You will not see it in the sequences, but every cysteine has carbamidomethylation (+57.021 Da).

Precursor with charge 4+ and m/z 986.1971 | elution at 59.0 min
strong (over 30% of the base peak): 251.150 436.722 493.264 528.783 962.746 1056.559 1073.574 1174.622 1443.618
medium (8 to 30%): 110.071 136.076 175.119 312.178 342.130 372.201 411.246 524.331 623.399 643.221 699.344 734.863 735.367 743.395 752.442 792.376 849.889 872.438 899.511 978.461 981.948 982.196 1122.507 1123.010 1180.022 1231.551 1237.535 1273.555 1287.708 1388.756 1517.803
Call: LHQNLHELAPEDADDCQDCYETLTSSFEVIVHR 0.99
Chemical formula: C167H253N47O60S2
Theoretical neutral mass: 3940.7632 Da
Precursor mass error: -1.0 ppm
Share of listed intensity explained: 97%
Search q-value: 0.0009
Source protein: Zinc finger protein sdc-3 (sdc-3, P34706)
Position in protein: 2104-2136
Species: Caenorhabditis elegans
Ion assignments: immonium H (110.07) | immonium Y (136.08) | y1 (175.12) | b2 (251.15) | y2 (312.18) | int PED (342.13) | b6++ (372.20) | y3 (411.25) | b7++ (436.72) | b8++ (493.26) | y4 (524.33) | b9++ (528.78) | y5 (623.40) | int PEDADD (643.22) | b12++ (699.34) | b13++ (734.86) | b13++ iso1 (735.37) | b6 (743.40) | y6 (752.44) | b14++ (792.38) | b15++ (849.89) | b7 (872.44) | y7 (899.51) | y24+++ (962.75) | y16++ (978.46) | p-NH3++++ (981.95) | p-NH3++++ iso1 (982.20) | b9 (1056.56) | y9 (1073.57) | y18++ (1122.51) | y18++ iso1 (1123.01) | y10 (1174.62) | y19++ (1180.02) | y20++ (1237.54) | y11 (1287.71) | y12 (1388.76) | y24++ (1443.62) | y13 (1517.80)

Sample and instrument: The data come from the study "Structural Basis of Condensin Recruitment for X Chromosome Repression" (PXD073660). In terms of species, the sample is from Caenorhabditis elegans. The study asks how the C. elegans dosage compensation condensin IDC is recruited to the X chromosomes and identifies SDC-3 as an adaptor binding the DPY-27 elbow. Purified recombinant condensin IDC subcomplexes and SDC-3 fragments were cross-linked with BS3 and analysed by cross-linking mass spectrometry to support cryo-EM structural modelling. Recorded for this sample: treatment: BS3 cross-linking; dose: 0.5 mM BS3; extract: in-gel trypsin digest of cross-linked bands. For digestion, trypsin was used. Spectrometer: Orbitrap Ascend.